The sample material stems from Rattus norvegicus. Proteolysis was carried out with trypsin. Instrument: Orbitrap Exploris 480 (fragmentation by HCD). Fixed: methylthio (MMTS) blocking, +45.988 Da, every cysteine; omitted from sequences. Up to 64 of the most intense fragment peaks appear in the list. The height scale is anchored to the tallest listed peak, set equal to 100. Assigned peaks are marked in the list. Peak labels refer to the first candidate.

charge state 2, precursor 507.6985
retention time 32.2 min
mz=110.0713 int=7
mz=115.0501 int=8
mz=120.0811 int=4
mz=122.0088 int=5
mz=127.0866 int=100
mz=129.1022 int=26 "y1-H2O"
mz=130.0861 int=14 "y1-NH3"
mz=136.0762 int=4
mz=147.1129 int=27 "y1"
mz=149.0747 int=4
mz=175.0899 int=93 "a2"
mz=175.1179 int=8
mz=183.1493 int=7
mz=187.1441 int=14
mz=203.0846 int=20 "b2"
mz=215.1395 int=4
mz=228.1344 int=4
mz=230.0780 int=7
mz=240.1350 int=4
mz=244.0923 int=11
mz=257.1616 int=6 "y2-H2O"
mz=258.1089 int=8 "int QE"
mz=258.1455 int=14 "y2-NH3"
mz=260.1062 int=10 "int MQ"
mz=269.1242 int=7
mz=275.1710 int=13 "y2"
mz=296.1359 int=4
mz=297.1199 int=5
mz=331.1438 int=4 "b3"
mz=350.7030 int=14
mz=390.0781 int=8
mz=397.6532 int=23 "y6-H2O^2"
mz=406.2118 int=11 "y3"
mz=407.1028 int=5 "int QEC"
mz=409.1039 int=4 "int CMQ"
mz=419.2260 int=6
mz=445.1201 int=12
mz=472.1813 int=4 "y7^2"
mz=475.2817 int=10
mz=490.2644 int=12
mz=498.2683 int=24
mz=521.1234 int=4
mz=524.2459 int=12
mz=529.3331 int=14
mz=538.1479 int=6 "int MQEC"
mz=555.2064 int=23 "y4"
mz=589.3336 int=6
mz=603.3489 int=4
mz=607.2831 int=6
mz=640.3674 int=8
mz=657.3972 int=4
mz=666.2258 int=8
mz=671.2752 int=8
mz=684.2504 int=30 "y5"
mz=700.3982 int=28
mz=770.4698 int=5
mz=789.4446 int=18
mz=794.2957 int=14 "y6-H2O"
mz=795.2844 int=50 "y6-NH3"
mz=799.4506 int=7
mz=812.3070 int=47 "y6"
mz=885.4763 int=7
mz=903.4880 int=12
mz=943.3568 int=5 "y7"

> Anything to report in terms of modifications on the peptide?
No, none.

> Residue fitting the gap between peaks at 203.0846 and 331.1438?
Difference 128.0592, in line with glutamine (Q) (residue mass 128.0586).

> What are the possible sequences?
AMQECMQK, probability 0.99